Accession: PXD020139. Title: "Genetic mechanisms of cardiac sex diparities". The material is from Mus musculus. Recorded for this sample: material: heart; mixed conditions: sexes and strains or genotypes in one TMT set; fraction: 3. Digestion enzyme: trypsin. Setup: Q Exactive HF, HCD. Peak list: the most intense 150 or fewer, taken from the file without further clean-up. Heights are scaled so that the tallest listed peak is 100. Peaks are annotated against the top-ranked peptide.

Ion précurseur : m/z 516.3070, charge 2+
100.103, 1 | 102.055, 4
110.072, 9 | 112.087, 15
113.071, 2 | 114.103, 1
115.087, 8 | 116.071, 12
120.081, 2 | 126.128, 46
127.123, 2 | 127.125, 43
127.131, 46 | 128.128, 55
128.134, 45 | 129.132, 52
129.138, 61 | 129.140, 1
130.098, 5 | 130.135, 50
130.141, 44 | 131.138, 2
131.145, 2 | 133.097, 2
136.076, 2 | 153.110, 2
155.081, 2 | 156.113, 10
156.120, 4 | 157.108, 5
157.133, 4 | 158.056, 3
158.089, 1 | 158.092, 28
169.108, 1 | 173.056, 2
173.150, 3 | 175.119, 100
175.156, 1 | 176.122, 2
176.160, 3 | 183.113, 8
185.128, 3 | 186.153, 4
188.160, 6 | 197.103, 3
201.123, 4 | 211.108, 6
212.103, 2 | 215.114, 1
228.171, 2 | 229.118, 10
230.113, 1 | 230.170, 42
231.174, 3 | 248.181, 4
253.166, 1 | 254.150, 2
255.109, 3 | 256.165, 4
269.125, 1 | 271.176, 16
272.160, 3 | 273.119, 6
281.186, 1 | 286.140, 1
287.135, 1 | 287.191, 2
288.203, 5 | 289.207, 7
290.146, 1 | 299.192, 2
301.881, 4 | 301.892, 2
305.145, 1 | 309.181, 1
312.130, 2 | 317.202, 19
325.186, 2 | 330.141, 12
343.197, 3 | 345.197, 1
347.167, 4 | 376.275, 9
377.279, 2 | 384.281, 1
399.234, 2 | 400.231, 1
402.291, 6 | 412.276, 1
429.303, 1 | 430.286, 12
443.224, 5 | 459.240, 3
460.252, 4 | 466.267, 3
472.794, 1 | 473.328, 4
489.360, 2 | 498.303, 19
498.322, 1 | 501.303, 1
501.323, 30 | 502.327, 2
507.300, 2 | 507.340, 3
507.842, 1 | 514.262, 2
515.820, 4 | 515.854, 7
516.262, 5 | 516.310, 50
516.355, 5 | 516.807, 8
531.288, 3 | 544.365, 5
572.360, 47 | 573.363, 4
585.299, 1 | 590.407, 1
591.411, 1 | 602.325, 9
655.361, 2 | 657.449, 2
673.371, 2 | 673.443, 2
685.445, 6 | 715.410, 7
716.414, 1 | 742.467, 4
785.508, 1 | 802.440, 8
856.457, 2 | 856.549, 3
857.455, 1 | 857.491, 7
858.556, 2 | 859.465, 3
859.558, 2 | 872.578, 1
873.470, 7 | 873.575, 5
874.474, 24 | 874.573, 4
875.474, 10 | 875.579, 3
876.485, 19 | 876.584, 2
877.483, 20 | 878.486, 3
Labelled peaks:
  175.119 y1 +R
  290.146 y2 +D
  347.167 y3 +G
  460.252 y4 +I
  531.288 y5 +A
  602.325 y6 +A
  715.410 y7 +I
  317.202 b1 +[TMT6plex]-S
  430.286 b2 +I
  501.323 b3 +A
  572.360 b4 +A
  685.445 b5 +I
  742.467 b6 +G
  857.491 b7 +D
  157.108 y1-H2O
  158.092 y1-NH3
  273.119 y2-NH3
  330.141 y3-NH3
  443.224 y4-NH3
  514.262 y5-NH3
  585.299 y6-NH3
  412.276 b2-H2O
  289.207 a1
  402.291 a2
  473.328 a3
  544.365 a4
  657.449 a5
  507.300 p-H2O^2+
  516.310 p^2+
  157.133 int. IA-CO
  173.056 int. GD
  185.128 int. IA
  256.165 int. IAA
  286.140 int. IGD
  112.087 imm. R-NH3
  230.170 cleaved tag
  126.128 reporter
  127.123 reporter
  127.125 reporter
  127.131 reporter
  128.128 reporter
  128.134 reporter
  129.132 reporter
  129.138 reporter
  129.140 reporter
  130.135 reporter
  130.141 reporter
  131.138 reporter
  131.145 reporter
  176.122 y1 iso1
  231.174 cleaved tag iso1
  502.327 b3 iso1
  516.807 p^2+ iso1
  573.363 b4 iso1
  716.414 y7 iso1
Rank 1: [TMT6plex]-SIAAIGDR
How sure: 99%
Calculated monoisotopic mass: 1030.5974 Da; Share of listed intensity explained: 71%; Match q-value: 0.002; Protein's organism: Mus musculus; Residues whose order the peaks leave open: none